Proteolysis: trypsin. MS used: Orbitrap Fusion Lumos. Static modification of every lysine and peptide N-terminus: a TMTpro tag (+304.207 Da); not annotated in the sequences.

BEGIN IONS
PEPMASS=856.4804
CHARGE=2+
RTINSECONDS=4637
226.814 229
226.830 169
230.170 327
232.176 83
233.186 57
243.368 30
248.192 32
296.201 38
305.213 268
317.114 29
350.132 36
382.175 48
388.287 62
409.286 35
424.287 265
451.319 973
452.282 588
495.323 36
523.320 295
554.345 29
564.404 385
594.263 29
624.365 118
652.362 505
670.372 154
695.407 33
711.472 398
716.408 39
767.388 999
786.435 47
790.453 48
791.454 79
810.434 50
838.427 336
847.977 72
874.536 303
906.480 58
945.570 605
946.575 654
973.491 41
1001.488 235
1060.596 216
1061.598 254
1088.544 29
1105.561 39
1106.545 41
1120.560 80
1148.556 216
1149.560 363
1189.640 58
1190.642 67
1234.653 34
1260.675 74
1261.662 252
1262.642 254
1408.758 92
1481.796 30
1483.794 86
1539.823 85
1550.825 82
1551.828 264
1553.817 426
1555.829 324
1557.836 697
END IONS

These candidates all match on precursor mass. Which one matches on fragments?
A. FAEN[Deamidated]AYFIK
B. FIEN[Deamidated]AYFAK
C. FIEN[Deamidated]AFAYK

Which one? A, FAEN[Deamidated]AYFIK.

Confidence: secure, 99%
Explained peaks:
whole tag 305.213
int. N[Deamidated]AY 350.132
int. AYF 382.175
a1 424.287
y1 451.319
b1 452.282
a2 495.323
b2 523.320
y2 564.404
a3 624.365
b3 652.362
y3 711.472
b4 767.388
a5 810.434
b5 838.427
y4 874.536
y5 945.570
y5 iso1 946.575
a6 973.491
b6 1001.488
y6 1060.596
y6 iso1 1061.598
a7 1120.560
b7 1148.556
y7 1189.640
y7 iso1 1190.642
y8 1260.675